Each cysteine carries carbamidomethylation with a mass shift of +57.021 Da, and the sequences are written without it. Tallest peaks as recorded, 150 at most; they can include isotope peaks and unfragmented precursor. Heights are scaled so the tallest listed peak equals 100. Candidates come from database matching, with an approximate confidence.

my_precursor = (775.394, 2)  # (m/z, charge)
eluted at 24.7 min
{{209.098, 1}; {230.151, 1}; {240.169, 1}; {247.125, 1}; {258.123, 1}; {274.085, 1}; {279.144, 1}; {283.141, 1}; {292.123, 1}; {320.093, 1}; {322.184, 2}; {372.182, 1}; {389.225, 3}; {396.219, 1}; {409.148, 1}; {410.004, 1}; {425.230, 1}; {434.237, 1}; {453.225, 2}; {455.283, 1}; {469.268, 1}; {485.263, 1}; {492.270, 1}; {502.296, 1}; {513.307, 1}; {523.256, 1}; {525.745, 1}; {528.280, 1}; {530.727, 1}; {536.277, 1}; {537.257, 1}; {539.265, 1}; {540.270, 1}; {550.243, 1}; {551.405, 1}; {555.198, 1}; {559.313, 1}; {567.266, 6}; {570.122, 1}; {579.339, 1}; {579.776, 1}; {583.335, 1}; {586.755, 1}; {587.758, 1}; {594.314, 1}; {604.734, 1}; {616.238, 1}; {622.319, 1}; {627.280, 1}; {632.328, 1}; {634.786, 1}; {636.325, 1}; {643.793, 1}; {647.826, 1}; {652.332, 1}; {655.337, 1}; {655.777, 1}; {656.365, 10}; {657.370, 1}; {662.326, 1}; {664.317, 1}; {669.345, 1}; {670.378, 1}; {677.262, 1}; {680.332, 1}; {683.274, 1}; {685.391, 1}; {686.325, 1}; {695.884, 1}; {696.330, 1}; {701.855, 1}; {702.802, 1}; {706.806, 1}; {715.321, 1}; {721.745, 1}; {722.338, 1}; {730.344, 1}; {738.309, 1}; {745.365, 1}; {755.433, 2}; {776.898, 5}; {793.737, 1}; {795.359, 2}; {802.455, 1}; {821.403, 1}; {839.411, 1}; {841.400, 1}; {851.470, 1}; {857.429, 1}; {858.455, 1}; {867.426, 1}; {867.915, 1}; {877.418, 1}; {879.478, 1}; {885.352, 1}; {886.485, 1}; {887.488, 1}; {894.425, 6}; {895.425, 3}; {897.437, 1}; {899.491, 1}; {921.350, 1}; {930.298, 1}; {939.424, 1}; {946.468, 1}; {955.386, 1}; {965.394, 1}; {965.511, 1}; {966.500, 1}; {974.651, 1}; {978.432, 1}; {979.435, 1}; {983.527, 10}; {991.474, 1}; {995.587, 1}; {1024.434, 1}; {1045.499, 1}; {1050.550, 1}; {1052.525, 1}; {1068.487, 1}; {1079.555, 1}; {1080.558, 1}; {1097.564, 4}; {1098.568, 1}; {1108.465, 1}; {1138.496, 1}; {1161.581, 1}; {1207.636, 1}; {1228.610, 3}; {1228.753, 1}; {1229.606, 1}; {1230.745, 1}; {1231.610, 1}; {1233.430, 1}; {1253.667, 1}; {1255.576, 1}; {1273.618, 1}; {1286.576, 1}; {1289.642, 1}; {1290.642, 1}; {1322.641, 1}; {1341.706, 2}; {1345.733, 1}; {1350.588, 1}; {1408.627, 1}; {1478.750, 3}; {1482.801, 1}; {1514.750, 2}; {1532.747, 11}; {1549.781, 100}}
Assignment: AHLMNPMVPGLQGGK (99%)
Molecular formula: C67H112N20O18S2
Intensity explained: 71%
Backbone bonds with an ion: 11 of 14
Protein match: Tyrosine--tRNA ligase (PDIGIT_LOCUS8394, A0A9W4XKI3)
Taxon: Periconia digitata
Neutral mass: 1548.773 Da
Matched peaks:
502.30: y5+
559.31: y6+
656.37: y7+
755.43: y8+
983.53: y10+
492.27: y10++
1097.56: y11+
1228.61: y12+
1478.75: y14+
322.18: b3+
453.23: b4+
567.27: b5+
664.32: b6+
795.36: b7+
894.43: b8+
991.47: b9+
1161.58: b11+
1289.64: b12+
372.18: y4-NH3+
485.26: y5-NH3+
966.50: y10-NH3+
550.24: b5-NH3+
636.33: b12-H2O++
425.23: a4+
1549.78: precursor+
396.22: internal PGLQ
657.37: y7+ M+1
895.43: b8+ M+1
1098.57: y11+ M+1
1229.61: y12+ M+1

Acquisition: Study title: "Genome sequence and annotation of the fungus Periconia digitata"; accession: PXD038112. Biological source: Periconia digitata. Recorded for this sample: strain: Y3 (CNCM I-4278); material: mycelium. Digestion protease: trypsin. MS/MS acquired on timsTOF Pro.